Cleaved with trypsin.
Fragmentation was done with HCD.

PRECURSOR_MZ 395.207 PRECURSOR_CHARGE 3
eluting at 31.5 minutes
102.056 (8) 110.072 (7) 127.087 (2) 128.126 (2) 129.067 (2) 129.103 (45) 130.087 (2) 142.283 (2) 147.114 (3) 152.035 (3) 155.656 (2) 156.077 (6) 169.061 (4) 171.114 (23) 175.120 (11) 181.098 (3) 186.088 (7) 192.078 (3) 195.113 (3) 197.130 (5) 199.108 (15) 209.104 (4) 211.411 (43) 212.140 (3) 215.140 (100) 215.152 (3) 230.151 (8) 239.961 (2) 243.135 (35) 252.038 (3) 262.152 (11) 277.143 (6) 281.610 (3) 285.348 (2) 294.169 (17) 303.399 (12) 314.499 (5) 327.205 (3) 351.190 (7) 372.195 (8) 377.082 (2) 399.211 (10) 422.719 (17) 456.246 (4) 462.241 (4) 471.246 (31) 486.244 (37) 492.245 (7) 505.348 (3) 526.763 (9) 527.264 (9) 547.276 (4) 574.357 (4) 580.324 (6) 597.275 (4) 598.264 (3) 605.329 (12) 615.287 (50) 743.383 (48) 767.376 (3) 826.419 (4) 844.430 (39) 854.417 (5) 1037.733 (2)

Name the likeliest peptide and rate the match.
IEPTKESHSR
Est. probability: 0.99
Could also be: n/a

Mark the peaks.
175.120 y1
262.152 y2
399.211 y3
486.244 y4
615.287 y5
743.383 y6
372.195 y6^2+
844.430 y7
422.719 y7^2+
471.246 y8^2+
314.499 y8^3+
243.135 b2
597.275 y5-H2O
598.264 y5-NH3
826.419 y7-H2O
462.241 y8-H2O^2+
526.763 y9-H2O^2+
215.140 a2
171.114 internal-PT-CO
181.098 internal-PT-H2O
199.108 internal-PT
212.140 internal-TK-H2O
230.151 internal-TK
327.205 internal-PTK
456.246 internal-EPTK
102.056 imm E
110.072 imm H
527.264 y9-H2O^2+ isotope